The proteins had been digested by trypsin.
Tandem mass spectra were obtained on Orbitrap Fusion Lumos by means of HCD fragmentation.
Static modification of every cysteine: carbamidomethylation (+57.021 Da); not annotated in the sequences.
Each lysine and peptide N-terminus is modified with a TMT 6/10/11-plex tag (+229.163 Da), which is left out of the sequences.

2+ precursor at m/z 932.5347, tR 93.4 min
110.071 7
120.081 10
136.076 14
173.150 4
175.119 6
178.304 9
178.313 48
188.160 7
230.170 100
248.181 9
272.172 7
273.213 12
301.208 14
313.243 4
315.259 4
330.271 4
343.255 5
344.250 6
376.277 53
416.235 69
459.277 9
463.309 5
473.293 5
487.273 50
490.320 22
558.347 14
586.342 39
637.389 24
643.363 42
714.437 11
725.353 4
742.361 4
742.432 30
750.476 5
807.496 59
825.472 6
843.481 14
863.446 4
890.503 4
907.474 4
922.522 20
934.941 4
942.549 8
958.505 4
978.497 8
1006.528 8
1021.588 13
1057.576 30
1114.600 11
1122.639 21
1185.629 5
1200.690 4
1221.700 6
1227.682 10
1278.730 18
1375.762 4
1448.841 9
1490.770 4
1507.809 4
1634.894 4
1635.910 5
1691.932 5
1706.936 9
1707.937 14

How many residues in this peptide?
A total of 14 residues.

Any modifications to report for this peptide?
Nope.

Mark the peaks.
y1 +K = 376.277, y2 +N = 490.320, y3 +F = 637.389, y4 +L = 750.476, y5 +G = 807.496, y6 +D = 922.522, y7 +V = 1021.588, y8 +T = 1122.639, y9 +V = 1221.700, y10 +G = 1278.730, y12 +AV = 1448.841, b1 +A = 301.208, b2 +D = 416.235, b3 +A = 487.273, b4 +V = 586.342, b5 +G = 643.363, b6 +V = 742.432, b7 +T = 843.481, b8 +V = 942.549, b9 +D = 1057.576, b10 +G = 1114.600, b11 +L = 1227.682, y2-NH3 = 473.293, b7-H2O = 825.472, a1 = 273.213, a3 = 459.277, a4 = 558.347, a6 = 714.437, immonium F = 120.081, whole tag = 230.170

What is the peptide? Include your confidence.
ADAVGVTVDGLFNK, 99%

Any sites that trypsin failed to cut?
Zero missed sites.